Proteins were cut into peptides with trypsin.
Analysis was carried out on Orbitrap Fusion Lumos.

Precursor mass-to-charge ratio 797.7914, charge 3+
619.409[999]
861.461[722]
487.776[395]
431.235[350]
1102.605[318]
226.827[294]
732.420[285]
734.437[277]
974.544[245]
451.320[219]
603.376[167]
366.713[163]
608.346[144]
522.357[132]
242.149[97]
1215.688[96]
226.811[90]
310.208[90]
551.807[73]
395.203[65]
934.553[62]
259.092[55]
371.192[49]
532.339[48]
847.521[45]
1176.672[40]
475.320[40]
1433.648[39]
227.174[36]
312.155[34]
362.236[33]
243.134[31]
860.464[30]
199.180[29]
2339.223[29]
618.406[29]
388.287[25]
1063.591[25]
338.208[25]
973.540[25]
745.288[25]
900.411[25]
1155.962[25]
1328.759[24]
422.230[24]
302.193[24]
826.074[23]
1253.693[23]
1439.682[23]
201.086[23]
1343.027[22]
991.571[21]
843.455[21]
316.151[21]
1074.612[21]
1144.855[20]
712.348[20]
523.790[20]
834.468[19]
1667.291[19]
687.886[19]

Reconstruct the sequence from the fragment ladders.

The precursor, m/z 797.7914 with charge state 3+, has neutral mass 2390.352 Da.

The y-ion series, read from the C-terminus, with a start of 19.018 (water plus a proton):
y1 451.320: +432.302 = K(+304.21)
y2 522.357: +71.037 = A
y3 619.409: +97.052 = P
y4 734.437: +115.028 = D
y5 847.521: +113.084 = L/I
y6 934.553: +87.032 = S
y7 1063.591: +129.038 = E
y8 1176.672: +113.081 = L/I
End of the y ladder to MH+: 1214.69 = a gap, left open

Beginning at a proton (1.007), read the b ions from the N-terminus:
b1 362.236: +361.229 = G with the terminal +304.21
b2 475.320: +113.084 = L/I
b3 532.339: +57.019 = G
b4 603.376: +71.037 = A
b5 732.420: +129.044 = E
b6 861.461: +129.041 = E
b7 974.544: +113.083 = L/I
b8 1102.605: +128.061 = Q
b9 1215.688: +113.083 = L/I

With a calculated mass of 2390.355 Da, (+304.21)-GLGAEELQILESLDPAK(+304.21) is the matched peptide. These steps cannot tell L from I.

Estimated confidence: 0.99
Matched peaks:
mz,ion
199.180,internal IL-CO
201.086,internal AE
227.174,internal IL
242.149,internal LQ
243.134,internal EL
259.092,internal EE
310.208,y3++
316.151,internal SLD
362.236,b1
371.192,internal ELQ
451.320,y1
475.320,b2
522.357,y2
523.790,y7-NH3++
532.339,b3
603.376,b4
619.409,y3
732.420,b5
734.437,y4
843.455,b6-H2O
847.521,y5
861.461,b6
934.553,y6
974.544,b7
1063.591,y7
1074.612,a8
1102.605,b8
1176.672,y8
1215.688,b9